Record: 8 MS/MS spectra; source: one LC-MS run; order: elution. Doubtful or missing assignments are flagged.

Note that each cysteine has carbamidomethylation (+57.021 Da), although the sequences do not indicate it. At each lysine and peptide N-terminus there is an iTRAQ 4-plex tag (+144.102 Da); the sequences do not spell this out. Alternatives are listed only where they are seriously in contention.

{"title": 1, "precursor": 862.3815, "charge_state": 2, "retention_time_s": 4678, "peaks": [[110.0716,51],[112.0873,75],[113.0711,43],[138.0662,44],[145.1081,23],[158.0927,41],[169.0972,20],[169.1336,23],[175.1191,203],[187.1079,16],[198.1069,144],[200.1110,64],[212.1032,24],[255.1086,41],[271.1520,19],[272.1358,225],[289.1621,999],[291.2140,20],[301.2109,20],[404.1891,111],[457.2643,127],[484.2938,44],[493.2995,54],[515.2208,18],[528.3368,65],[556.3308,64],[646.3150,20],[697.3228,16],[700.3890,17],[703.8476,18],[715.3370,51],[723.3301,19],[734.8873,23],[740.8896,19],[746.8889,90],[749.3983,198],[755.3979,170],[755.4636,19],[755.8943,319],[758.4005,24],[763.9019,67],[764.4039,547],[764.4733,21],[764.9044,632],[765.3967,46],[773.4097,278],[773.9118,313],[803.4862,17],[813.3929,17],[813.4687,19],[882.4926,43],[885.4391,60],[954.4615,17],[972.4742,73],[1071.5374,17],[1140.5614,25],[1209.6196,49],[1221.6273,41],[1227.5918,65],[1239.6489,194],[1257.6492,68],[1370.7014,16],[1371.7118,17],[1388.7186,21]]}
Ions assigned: 175.1191 = y1+ +R, 289.1621 = y2+ +N, 404.1891 = y3+ +D, 646.3150 = y5+ +LE, 301.2109 = b1+ +R, 158.0927 = y1-NH3+, 271.1520 = y2-H2O+, 272.1358 = y2-NH3+, 515.2208 = y4-H2O+, 715.3370 = y6-H3PO4+, 885.4391 = y8-H3PO4+, 972.4742 = y9-H3PO4+, 1071.5374 = y10-H3PO4+, 457.2643 = b3-H3PO4+, 556.3308 = b4-H3PO4+, 723.3301 = b5-H2O+, 700.3890 = b6-H3PO4+, 813.4687 = b7-H3PO4+, 813.3929 = parent-H3PO4++, 112.0873 = immonium R-NH3, 145.1081 = whole tag
Peptide: RSS(ph)VSGIS(ph)LEDNR, probability 0.55; RS(ph)SVSGIS(ph)LEDNR, probability 0.45
Localization is not certain.

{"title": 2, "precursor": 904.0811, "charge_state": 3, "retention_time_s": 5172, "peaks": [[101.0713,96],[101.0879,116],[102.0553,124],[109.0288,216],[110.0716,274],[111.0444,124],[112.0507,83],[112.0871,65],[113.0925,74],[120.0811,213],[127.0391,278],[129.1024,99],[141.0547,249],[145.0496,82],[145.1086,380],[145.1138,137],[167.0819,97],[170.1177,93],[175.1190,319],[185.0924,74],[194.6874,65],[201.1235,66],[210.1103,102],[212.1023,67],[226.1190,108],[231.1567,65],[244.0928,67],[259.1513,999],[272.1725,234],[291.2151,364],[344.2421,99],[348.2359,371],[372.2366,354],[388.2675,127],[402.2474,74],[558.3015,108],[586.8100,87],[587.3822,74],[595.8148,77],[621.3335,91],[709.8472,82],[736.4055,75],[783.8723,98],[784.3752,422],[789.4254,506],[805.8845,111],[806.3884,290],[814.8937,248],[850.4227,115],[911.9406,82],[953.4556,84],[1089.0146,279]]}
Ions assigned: 291.2151 = y1+ +K, 348.2359 = y2+ +G, 621.3335 = y5+ +SGE, 789.4254 = y7+ +PA, 259.1513 = b1+ +N, 372.2366 = b2+ +L, 586.8100 = y11-H3PO4++, 911.9406 = y17-H3PO4++, 231.1567 = a1+, 344.2421 = a2+, 244.0928 = internal GEG, 102.0553 = immonium E, 112.0871 = immonium R-NH3, 120.0811 = immonium F, 145.1086 = whole tag
Peptide: NLPSSM(ox)FVSSDDASRS(ph)PASGEGK, probability 0.30; NLPS(ph)SM(ox)FVSSDDASRSPASGEGK, probability 0.20; NLPSS(ph)M(ox)FVSSDDASRSPASGEGK, probability 0.20; NLPSSM(ox)FVS(ph)SDDASRSPASGEGK, probability 0.05
Localization is not certain.

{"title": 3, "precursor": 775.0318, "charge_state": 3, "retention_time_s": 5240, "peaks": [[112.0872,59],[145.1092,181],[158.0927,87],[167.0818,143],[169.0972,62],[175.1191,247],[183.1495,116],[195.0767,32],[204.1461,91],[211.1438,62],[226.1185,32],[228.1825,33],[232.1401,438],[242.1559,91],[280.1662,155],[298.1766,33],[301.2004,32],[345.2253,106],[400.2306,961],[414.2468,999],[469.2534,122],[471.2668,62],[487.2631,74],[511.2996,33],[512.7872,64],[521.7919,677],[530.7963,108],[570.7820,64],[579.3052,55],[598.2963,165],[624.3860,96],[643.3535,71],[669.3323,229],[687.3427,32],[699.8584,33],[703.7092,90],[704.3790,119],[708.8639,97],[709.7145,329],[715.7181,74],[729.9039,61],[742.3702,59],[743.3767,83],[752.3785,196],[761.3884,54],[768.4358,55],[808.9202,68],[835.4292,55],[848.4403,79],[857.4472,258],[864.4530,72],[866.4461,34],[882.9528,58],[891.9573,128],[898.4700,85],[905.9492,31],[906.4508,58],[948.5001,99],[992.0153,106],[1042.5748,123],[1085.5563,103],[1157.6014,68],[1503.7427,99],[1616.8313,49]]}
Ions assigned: 175.1191 = y1+ +R, 400.2306 = y4+ +PAG, 570.7820 = y9++, 232.1401 = b1+ +S, 345.2253 = b2+ +L, 158.0927 = y1-NH3+, 469.2534 = y5-H3PO4+, 598.2963 = y6-H3PO4+, 669.3323 = y7-H3PO4+, 471.2668 = y8-H3PO4++, 1042.5748 = y9-H3PO4+, 521.7919 = y9-H3PO4++, 1157.6014 = y10-H3PO4+, 579.3052 = y10-H3PO4++, 708.8639 = y13-H3PO4++, 1503.7427 = y14-H3PO4+, 752.3785 = y14-H3PO4++, 1616.8313 = y15-H3PO4+, 808.9202 = y15-H3PO4++, 857.4472 = y16-H3PO4++, 414.2468 = b3-H3PO4+, 511.2996 = b4-H3PO4+, 624.3860 = b5-H3PO4+, 768.4358 = b7-H3PO4+, 1085.5563 = b10-H3PO4+, 729.9039 = b12-H3PO4++, 204.1461 = a1+, 742.3702 = parent-H3PO4+++, 169.0972 = internal PA, 183.1495 = internal PL-CO, 211.1438 = internal PL, 226.1185 = internal PAG, 280.1662 = internal PLS-H2O, 298.1766 = internal PLS, 112.0872 = immonium R-NH3, 145.1092 = whole tag
Peptide: SLS(ph)PLSGTTDTKAES(ph)PAGR, probability 0.98

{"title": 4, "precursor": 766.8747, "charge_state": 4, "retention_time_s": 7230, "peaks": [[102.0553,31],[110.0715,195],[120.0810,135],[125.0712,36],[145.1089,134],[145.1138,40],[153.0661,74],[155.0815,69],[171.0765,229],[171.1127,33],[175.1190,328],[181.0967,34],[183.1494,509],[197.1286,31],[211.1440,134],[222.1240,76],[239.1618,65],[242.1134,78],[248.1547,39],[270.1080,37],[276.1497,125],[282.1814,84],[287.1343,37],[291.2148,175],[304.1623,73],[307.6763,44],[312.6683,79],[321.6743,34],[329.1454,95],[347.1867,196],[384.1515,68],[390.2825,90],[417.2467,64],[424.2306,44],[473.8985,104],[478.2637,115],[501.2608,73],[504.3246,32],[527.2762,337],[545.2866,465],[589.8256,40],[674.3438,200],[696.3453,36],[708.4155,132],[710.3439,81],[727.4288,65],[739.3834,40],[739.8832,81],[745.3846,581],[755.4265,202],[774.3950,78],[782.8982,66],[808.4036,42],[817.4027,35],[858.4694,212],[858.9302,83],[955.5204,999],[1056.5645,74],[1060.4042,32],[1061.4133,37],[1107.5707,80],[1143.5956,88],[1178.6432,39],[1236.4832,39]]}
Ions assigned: 175.1190 = y1+ +R, 304.1623 = y2+ +E, 417.2467 = y3+ +I, 674.3438 = y5+ +EQ, 745.3846 = y6+ +A, 858.4694 = y7+ +I, 955.5204 = y8+ +P, 478.2637 = y8++, 1056.5645 = y9+ +T, 1143.5956 = y10+ +S, 276.1497 = b1+ +M, 347.1867 = b2+ +A, 545.2866 = b4+ +PT, 755.4265 = b6+ +PI, 287.1343 = y2-NH3+, 527.2762 = b4-H2O+, 1178.6432 = b10-H3PO4+, 589.8256 = b10-H3PO4++, 739.3834 = b13-H3PO4++, 782.8982 = b14-H3PO4++, 248.1547 = a1+, 727.4288 = a6+, 183.1494 = internal PI-CO, 211.1440 = internal PI, 282.1814 = internal PIA, 329.1454 = internal AEQ, 102.0553 = immonium E, 145.1089 = whole tag
Peptide: MAPTPIPTRS(ph)PSDSSTASTPIAEQIER, probability 0.80; MAPTPIPT(ph)RSPSDSSTASTPIAEQIER, probability 0.15
Localization is not certain.

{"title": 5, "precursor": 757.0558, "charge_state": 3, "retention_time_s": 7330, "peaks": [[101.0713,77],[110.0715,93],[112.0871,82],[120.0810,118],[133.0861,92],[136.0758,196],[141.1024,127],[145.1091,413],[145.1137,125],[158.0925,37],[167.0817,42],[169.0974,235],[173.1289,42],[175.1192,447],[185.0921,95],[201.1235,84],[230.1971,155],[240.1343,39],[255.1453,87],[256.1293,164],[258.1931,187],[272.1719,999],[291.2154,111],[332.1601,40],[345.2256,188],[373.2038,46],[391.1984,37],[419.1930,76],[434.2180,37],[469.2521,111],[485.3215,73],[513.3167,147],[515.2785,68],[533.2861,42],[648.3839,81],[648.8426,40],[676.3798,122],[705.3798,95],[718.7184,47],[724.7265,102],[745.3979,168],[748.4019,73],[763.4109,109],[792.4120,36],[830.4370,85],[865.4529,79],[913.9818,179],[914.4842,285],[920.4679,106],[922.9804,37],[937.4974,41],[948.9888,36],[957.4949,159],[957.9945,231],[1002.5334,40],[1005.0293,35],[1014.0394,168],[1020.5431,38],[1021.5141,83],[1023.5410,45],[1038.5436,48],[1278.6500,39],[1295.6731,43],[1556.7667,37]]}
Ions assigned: 175.1192 = y1+ +R, 272.1719 = y2+ +P, 258.1931 = b1+ +L, 345.2256 = b2+ +S, 513.3167 = b4+ +PA, 676.3798 = b5+ +Y, 763.4109 = b6+ +S, 1020.5431 = b9+ +LGS, 158.0925 = y1-NH3+, 255.1453 = y2-NH3+, 469.2521 = y4-H3PO4+, 937.4974 = y9-H3PO4+, 1038.5436 = y10-H3PO4+, 1295.6731 = y13-H3PO4+, 748.4019 = y15-H3PO4++, 865.4529 = y17-H3PO4++, 913.9818 = y18-H3PO4++, 957.4949 = y19-H3PO4++, 745.3979 = b6-H2O+, 1002.5334 = b9-H2O+, 230.1971 = a1+, 485.3215 = a4+, 648.3839 = a5+, 141.1024 = internal PA-CO, 167.0817 = internal SP-H2O, 169.0974 = internal PA, 173.1289 = internal SL-CO, 185.0921 = internal SP, 201.1235 = internal SL, 256.1293 = internal SPA, 332.1601 = internal PAY, 419.1930 = internal SPAY, 101.0713 = immonium Q, 112.0871 = immonium R-NH3, 136.0758 = immonium Y, 145.1091 = whole tag, 914.4842 = y18-H3PO4++ iso1, 957.9945 = y19-H3PO4++ iso1
Peptide: LSPAYSLGSLTGASPRQS(ph)PR, probability 0.80; LSPAYSLGSLTGAS(ph)PRQSPR, probability 0.20
Localization is not certain.

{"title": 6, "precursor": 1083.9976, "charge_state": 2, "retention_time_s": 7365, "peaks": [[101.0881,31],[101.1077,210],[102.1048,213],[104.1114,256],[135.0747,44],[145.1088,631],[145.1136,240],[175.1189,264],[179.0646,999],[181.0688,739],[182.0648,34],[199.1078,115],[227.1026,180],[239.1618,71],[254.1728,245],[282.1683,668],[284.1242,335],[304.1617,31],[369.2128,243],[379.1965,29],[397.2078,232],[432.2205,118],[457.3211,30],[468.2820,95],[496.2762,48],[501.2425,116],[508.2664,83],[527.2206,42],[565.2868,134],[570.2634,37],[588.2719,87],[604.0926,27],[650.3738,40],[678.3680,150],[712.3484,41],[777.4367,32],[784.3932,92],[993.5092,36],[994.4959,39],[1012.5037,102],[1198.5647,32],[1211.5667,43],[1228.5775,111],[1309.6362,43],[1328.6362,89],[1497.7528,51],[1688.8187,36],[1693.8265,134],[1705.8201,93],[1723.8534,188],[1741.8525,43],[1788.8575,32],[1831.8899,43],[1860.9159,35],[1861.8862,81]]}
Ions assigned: 175.1189 = y1+ +R, 304.1617 = y2+ +E, 432.2205 = y3+ +Q, 282.1683 = b1+ +H, 508.2664 = b3+ +PE, 565.2868 = b4+ +G, 678.3680 = b5+ +I, 777.4367 = b6+ +V, 993.5092 = b8+ +SE, 501.2425 = y4-H3PO4+, 588.2719 = y5-H3PO4+, 254.1728 = a1+, 650.3738 = a5+, 284.1242 = internal PEG, 397.2078 = internal PEGI, 496.2762 = internal PEGIV, 145.1088 = whole tag
Peptide: HPEGIVSEVEM(ox)LSS(ph)QER, probability 0.90; HPEGIVSEVEM(ox)LS(ph)SQER, probability 0.10
Localization is not certain.

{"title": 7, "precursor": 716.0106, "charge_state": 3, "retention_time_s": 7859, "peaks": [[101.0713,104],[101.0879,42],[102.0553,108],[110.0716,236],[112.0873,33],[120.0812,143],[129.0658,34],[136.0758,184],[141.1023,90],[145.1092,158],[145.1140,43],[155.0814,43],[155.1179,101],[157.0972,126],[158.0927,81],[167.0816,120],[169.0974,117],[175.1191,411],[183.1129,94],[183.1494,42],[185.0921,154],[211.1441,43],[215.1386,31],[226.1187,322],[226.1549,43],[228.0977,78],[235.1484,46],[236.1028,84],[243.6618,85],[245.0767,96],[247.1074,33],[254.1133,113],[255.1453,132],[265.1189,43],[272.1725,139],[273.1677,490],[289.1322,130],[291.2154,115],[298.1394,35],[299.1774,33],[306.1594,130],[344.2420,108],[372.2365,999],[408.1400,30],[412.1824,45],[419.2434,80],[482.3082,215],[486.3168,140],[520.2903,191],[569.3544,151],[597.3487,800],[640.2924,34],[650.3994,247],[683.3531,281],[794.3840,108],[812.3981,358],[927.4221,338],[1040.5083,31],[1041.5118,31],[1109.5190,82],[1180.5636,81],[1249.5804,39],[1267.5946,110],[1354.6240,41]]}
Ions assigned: 175.1191 = y1+ +R, 306.1594 = y2+ +M, 419.2434 = y3+ +L, 520.2903 = y4+ +T, 683.3531 = y5+ +Y, 812.3981 = y6+ +E, 927.4221 = y7+ +D, 1040.5083 = y8+ +L, 273.1677 = b1+ +Q, 372.2365 = b2+ +V, 597.3487 = b4+ +PQ, 158.0927 = y1-NH3+, 289.1322 = y2-NH3+, 794.3840 = y6-H2O+, 1180.5636 = y10-H3PO4+, 1267.5946 = y11-H3PO4+, 1354.6240 = y12-H3PO4+, 344.2420 = a2+, 569.3544 = a4+, 157.0972 = internal PS-CO, 167.0816 = internal PS-H2O, 185.0921 = internal PS, 215.1386 = internal TL, 226.1187 = internal PQ, 245.0767 = internal DE, 247.1074 = internal YT-H2O, 265.1189 = internal YT, 408.1400 = internal DEY, 101.0713 = immonium Q, 102.0553 = immonium E, 112.0873 = immonium R-NH3, 136.0758 = immonium Y, 145.1092 = whole tag, 1041.5118 = y8+ iso1
Peptide: QVPQPSSAS(ph)LDEYTLMR, probability 0.75; QVPQPSS(ph)ASLDEYTLMR, probability 0.10
Localization is not certain.

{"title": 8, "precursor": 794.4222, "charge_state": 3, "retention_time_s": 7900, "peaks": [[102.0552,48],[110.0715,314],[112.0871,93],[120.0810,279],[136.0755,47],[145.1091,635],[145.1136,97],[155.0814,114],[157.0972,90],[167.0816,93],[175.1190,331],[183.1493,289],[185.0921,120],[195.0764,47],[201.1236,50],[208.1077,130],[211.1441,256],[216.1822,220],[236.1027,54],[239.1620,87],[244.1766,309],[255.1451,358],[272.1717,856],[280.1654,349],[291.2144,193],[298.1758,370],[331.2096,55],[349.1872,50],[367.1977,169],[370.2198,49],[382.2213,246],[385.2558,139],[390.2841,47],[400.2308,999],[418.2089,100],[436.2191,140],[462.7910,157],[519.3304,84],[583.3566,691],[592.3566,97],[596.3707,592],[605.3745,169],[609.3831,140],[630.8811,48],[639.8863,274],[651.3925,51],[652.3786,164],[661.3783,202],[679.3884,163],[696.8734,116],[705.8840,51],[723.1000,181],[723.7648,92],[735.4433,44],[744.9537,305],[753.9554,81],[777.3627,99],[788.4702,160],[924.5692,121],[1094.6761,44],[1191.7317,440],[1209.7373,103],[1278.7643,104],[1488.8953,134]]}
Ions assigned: 175.1190 = y1+ +R, 272.1717 = y2+ +P, 385.2558 = y3+ +I, 583.3566 = y5+ +PT, 244.1766 = b1+ +V, 331.2096 = b2+ +S, 255.1451 = y2-NH3+, 652.3786 = y6-H3PO4+, 924.5692 = y7-H3PO4+, 462.7910 = y7-H3PO4++, 519.3304 = y8-H3PO4++, 1094.6761 = y9-H3PO4+, 1191.7317 = y10-H3PO4+, 596.3707 = y10-H3PO4++, 1278.7643 = y11-H3PO4+, 639.8863 = y11-H3PO4++, 1488.8953 = y13-H3PO4+, 744.9537 = y13-H3PO4++, 788.4702 = y14-H3PO4++, 400.2308 = b3-H3PO4+, 777.3627 = b6-H2O+, 216.1822 = a1+, 155.0814 = internal PG, 157.0972 = internal SP-CO, 167.0816 = internal SP-H2O, 183.1493 = internal PL-CO, 185.0921 = internal SP, 201.1236 = internal LS, 211.1441 = internal PL, 280.1654 = internal PLS-H2O, 298.1758 = internal PLS, 112.0871 = immonium R-NH3, 145.1091 = whole tag
Peptide: VSS(ph)PLSPLSPGIKS(ph)PTIPR, probability 0.98

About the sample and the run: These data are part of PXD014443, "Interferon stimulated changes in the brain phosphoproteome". organism=Mus musculus. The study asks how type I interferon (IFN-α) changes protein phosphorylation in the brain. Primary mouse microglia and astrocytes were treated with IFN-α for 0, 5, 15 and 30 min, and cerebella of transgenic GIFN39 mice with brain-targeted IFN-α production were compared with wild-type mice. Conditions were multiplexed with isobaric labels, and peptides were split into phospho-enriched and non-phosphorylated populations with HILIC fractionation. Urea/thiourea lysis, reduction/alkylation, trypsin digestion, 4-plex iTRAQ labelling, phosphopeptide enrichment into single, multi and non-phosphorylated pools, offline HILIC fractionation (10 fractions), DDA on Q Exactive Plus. Sample conditions: material: primary astrocytes; extract: singly phosphorylated peptides; fraction: 2. Proteins were subjected to digestion with trypsin.